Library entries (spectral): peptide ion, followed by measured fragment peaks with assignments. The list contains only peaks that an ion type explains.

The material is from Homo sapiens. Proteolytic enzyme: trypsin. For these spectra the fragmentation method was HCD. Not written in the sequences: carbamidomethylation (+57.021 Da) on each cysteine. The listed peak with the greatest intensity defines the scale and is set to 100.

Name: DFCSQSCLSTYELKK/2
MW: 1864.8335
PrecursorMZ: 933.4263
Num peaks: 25
129.103 21 y_1-H2O
133.043 66 Imm-C(cam)
147.113 20 y_1
235.108 56 a_2
248.071 10 int. CS
263.103 43 b_2
275.208 13 y_2
376.129 12 int. CSQ
388.291 21 y_3
423.134 65 b_3
517.334 21 y_4
680.401 15 y_5
722.373 13 y_12(2+)
781.453 37 y_6
802.374 14 y_13(2+)
802.878 22 y_13(2+) isotope
868.477 84 y_7
981.567 43 y_8
1141.596 51 y_9
1142.597 52 y_9 isotope
1228.633 100 y_10
1339.658 16 y_11-NH3
1356.689 19 y_11
1426.712 16 y_12-NH3
1443.710 92 y_12
Match confidence: 99%

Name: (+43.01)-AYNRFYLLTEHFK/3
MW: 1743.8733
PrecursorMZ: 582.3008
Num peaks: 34
129.102 10 y_1-H2O
130.087 5 y_1-NH3
136.076 94 Imm-Y
147.113 11 y_1
257.140 5 int. HF-CO
267.108 9 int. EH
285.134 16 int. HF
294.182 22 y_2
331.171 10 y_5(2+)
368.156 20 int. TEH
387.711 9 y_6(2+)
431.241 36 y_3
481.242 10 int. LTEH
515.225 11 int. TEHF
531.233 6 b_4-NH3
542.274 11 y_4-H2O
548.257 34 b_4
560.281 20 y_4
643.323 5 y_5-H2O
661.332 100 y_5
667.334 9 a_5
678.294 12 b_5-NH3
695.326 72 b_5
734.392 21 y_11(2+)
756.400 10 y_6-H2O
774.415 85 y_6
815.923 35 y_12(2+)
830.392 23 a_6
841.367 8 b_6-NH3
858.390 88 b_6
887.500 40 y_7
954.454 7 b_7-NH3
971.474 64 b_7
1084.560 8 b_8
Match confidence: 99%

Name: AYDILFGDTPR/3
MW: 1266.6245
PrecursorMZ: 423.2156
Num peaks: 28
120.081 99 Imm-F
136.076 59 Imm-Y
175.119 10 y_1
199.180 8 int. IL-CO
201.123 36 int. DI-CO
205.097 2 int. FG
207.113 53 a_2
227.176 2 int. IL
229.118 25 int. DI
233.165 9 int. LF-CO
235.107 15 b_2
261.160 3 int. LF
272.172 9 y_2
279.097 8 int. YD
342.203 11 int. DIL
350.134 47 b_3
373.219 7 y_3
392.182 3 int. YDI
435.225 13 a_4
463.218 15 b_4
470.236 17 y_4-H2O
527.257 100 y_5-H2O
545.265 12 y_5
548.310 4 a_5
576.302 11 b_5
674.326 47 y_6-H2O
692.337 3 y_6
787.410 18 y_7-H2O
Match confidence: 99%

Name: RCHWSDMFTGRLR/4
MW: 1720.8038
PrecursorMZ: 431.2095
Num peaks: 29
120.081 14 Imm-F
159.092 100 Imm-W
175.119 16 y_1
227.603 9 b_3(2+)
288.203 5 y_2
289.144 4 a_2
300.113 4 b_2-NH3
301.690 4 y_5(2+)
317.139 13 b_2
320.642 11 b_4(2+)
334.105 4 int. SDM
375.227 8 y_6(2+)
421.672 14 b_6(2+)
426.203 39 a_3
426.956 6 p-NH3(4+)
437.172 4 b_3-NH3
440.745 63 y_7(2+)
454.198 99 b_3
484.299 12 y_4-NH3
498.258 29 y_8(2+)
532.771 5 y_9-H2O(2+)
533.272 6 y_9-H2O(2+) isotope
541.774 97 y_9(2+)
585.347 22 y_5-NH3
602.373 6 y_5
634.814 27 y_10(2+)
732.415 19 y_6-NH3
749.441 4 y_6
863.457 4 y_7-NH3
Match confidence: 99%

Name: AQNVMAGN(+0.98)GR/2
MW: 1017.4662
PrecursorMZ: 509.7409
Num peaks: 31
158.092 5 y_1-NH3
172.108 5 a_2
175.119 12 y_1
183.076 36 b_2-NH3
186.123 20 int. NV-CO
200.103 71 b_2
214.118 8 int. NV
215.114 3 y_2-NH3
232.140 100 y_2
243.108 7 int. QN
297.119 13 b_3-NH3
314.145 44 b_3
329.156 8 y_3-H2O
330.140 6 y_3-NH3
342.177 3 int. QNV
345.159 4 int. NVM
347.167 14 y_3
385.218 9 a_4
387.162 9 y_4-NH3
395.203 5 b_4-H2O
396.186 3 b_4-NH3
404.188 29 y_4
413.213 8 b_4
458.199 4 y_5-NH3
475.225 52 y_5
589.239 4 y_6-NH3
606.265 98 y_6
705.333 30 y_7
802.349 10 y_8-NH3
819.376 72 y_8
930.409 6 y_9-NH3
Match confidence: 99%